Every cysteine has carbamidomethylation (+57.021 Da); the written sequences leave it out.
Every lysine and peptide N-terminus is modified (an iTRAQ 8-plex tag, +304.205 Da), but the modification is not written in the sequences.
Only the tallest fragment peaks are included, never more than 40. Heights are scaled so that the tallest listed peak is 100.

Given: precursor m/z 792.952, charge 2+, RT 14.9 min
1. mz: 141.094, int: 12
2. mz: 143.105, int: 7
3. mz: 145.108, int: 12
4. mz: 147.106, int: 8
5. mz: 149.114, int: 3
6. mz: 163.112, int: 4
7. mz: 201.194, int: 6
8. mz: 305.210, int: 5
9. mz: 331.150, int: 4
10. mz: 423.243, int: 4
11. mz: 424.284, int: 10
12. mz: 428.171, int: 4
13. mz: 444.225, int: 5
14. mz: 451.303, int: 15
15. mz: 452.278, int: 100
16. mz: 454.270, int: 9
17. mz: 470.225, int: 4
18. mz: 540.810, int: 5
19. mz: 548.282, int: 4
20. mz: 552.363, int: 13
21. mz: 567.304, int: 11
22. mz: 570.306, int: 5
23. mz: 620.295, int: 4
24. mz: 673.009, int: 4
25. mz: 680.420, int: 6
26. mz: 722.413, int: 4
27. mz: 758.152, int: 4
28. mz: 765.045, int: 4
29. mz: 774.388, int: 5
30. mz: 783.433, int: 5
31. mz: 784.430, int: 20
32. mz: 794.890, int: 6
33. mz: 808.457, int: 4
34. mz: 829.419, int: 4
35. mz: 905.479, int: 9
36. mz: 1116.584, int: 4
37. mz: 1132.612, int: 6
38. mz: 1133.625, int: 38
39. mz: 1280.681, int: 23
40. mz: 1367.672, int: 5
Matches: {"FPNQNQTK": 0.99}
PTMs: only the fixed ones
Molecular formula: C56[13C]14H113N19[15N]2O20
Monoisotopic mass: 1583.8881 Da
Explained intensity: 59%
Cleavages seen: 4 of 7
Protein match: Cytochrome c oxidase subunit 6B1 (Cox6b1, P56391)
Residues whose order the peaks leave open: P2-N5
Annotation: tag ion 305.210, a1 424.284, y1 451.303, b1 452.278, y2 552.363, y7²⁺ 567.304, y3 680.420, b4-NH3 774.388, p-NH3²⁺ 784.430, b5 905.479, b7-H2O 1116.584, y7 1133.625

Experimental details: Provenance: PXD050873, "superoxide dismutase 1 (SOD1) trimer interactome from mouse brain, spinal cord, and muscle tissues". Sample organism: Mus musculus. Digest: trypsin. Run on 5800 TOF/TOF.